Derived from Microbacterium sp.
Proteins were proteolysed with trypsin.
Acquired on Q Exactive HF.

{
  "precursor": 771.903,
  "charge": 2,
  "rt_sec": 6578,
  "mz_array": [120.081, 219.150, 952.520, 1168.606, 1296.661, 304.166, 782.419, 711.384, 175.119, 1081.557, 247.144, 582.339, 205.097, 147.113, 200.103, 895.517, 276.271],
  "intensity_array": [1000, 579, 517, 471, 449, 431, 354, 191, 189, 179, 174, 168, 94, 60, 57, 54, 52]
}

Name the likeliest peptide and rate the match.
VFGASEGLAEFFLR
Conf.: almost certain, 99%
Alternative assignments: none in contention

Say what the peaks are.
y1 175.12 | y4 582.34 | y5 711.38 | y6 782.42 | y8 952.52 | y9 1081.56 | y10 1168.61 | y12 1296.66 | b2 247.14 | b3 304.17 | a2 219.15 | int(FG) 205.10 | imm(F) 120.08

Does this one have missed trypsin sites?
Missed cleavages: none.